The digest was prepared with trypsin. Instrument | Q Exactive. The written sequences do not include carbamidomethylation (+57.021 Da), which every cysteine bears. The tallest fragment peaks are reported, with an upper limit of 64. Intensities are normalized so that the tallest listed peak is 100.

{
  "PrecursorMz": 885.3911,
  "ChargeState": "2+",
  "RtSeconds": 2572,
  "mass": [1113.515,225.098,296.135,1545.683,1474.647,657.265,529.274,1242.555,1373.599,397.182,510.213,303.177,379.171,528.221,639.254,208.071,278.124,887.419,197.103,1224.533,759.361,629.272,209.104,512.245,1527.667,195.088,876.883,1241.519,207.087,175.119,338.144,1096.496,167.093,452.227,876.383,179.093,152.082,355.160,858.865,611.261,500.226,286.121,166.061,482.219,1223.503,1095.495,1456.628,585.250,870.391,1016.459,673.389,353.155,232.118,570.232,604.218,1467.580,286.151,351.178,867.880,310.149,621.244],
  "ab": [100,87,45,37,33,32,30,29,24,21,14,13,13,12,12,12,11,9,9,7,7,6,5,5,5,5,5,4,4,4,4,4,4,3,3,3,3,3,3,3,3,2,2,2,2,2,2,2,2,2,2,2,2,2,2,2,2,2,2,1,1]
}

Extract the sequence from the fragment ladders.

Precursor at m/z 885.3911 and 2+, hence neutral mass 1768.768 Da.

y ions in order from the C-terminus, measured from water plus a proton (19.018):
y1 175.119: +156.101 = R
y2 303.177: +128.058 = Q
y4 529.274: +226.097 = maybe E + P; order not shown
y6 759.361: +230.087 = maybe E + T; order not shown
y7 887.419: +128.058 = Q
y8 1016.459: +129.040 = E
y9 1113.515: +97.056 = P
y10 1242.555: +129.040 = E
y11 1373.599: +131.044 = M
y12 1474.647: +101.048 = T
y13 1545.683: +71.036 = A
The gap from the last y ion to the whole peptide (MH+) is 224.09, which corresponds to maybe H + S; order not shown

The b ladder begins at 1.007 (a proton) and is read from the N-terminus:
b2 225.098: +224.091 = maybe H + S; order not shown
b3 296.135: +71.037 = A
b4 397.182: +101.047 = T
b5 528.221: +131.039 = M
b6 657.265: +129.044 = E
b 1241.519: +584.254 = a stretch that the mass alone does not identify

These singly charged ions give only part of the sequence: <gap 224.091>ATMEPEQ<gap 230.087><gap 226.097>QR.

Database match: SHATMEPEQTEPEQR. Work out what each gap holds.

224.091 = SH (calculated 224.091)
230.087 = TE (calculated 230.090)
226.097 = PE (calculated 226.095)
The peptide's calculated mass is 1768.769 Da.

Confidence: 0.99
Explained peaks: y1 = 175.12, a2 = 197.10, b2-H2O = 207.09, HA internal = 209.10, b2 = 225.10, b3-H2O = 278.12, y2-NH3 = 286.15, b3 = 296.14, y2 = 303.18, HAT internal = 310.15, PEQ internal = 355.16, b4-H2O = 379.17, b4 = 397.18, y8-NH3 2+ = 500.23, b5-H2O = 510.21, y4-NH3 = 512.25, b5 = 528.22, y4 = 529.27, PEQTE internal = 585.25, a6 = 629.27, b6-H2O = 639.25, b6 = 657.27, y6 = 759.36, y7-NH3 = 870.39, parent-H2O 2+ = 876.38, parent-NH3 2+ = 876.88, y7 = 887.42, y8 = 1016.46, y9-H2O = 1095.50, y9-NH3 = 1096.50, y9 = 1113.52, b11-H2O = 1223.50, b11 = 1241.52, y10 = 1242.56, y11 = 1373.60, y12-H2O = 1456.63, y12 = 1474.65, y13-H2O = 1527.67, y13 = 1545.68